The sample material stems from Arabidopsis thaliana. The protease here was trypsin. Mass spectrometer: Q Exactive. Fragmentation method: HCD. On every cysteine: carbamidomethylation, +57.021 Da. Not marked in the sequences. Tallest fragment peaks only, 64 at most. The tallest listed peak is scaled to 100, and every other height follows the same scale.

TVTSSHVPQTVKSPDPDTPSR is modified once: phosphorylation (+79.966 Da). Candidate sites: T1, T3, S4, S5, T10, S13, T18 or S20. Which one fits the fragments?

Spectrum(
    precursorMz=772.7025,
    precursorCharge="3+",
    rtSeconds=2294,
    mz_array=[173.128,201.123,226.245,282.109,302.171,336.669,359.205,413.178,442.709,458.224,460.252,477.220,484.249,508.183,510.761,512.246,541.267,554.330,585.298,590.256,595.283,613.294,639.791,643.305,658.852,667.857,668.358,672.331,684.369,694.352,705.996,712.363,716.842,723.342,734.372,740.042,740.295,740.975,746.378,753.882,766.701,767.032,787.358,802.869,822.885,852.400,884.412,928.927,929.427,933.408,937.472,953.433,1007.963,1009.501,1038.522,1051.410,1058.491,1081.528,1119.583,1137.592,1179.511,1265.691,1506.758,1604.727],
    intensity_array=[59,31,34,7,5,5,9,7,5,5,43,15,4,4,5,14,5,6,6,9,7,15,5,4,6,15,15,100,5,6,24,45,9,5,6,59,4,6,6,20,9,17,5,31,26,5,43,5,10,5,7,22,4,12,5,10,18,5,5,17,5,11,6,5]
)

Compatible with y9 at 1051.410, b11 at 1137.592 and b12 at 1265.691: S13. Not compatible: T10. The assignment to S13 agrees with y4 at 460.252, y6 at 672.331 and y8 at 884.412, while the assignment to T18 does not. A fit to y4 at 460.252, y6 at 672.331 and y8 at 884.412 is obtained with S13 and not with S20. The site turns out to be S13: TVTSSHVPQTVKS[Phospho]PDPDTPSR.

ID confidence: firm, 99%
Matched peaks:
672.33 y6
173.13 a2
740.04 prec-H3PO4^3+
712.36 b7
884.41 y8
460.25 y4
802.87 y14^2+
201.12 b2
822.89 b15^2+
706.00 y19^3+
953.43 y9-H3PO4
753.88 y14-H3PO4^2+
1058.49 y19^2+
1137.59 b11
767.03 prec-NH3^3+
667.86 b13-H3PO4^2+
668.36 b13-H3PO4^2+ 13C
477.22 y9-H3PO4^2+
613.29 b6
1009.50 y19-H3PO4^2+
1265.69 b12
1051.41 y9
590.26 y10^2+
766.70 prec-H2O^3+
716.84 b13^2+
359.21 y3
413.18 int TSSH
595.28 b6-H2O
937.47 b9
1506.76 y14-H3PO4
694.35 b7-H2O
554.33 int PQTVK
585.30 a6
639.79 y11^2+
1604.73 y14
852.40 y15^2+
1038.52 b10
1081.53 y10-H3PO4
336.67 y6^2+
302.17 b3
684.37 a7
541.27 y10-H3PO4^2+
510.76 b10-H2O^2+
442.71 y8^2+
787.36 y7
1179.51 y10
1119.58 b11-H2O
458.22 b5-H2O
928.93 b17^2+
1007.96 y18^2+
508.18 int KS[Phospho]PD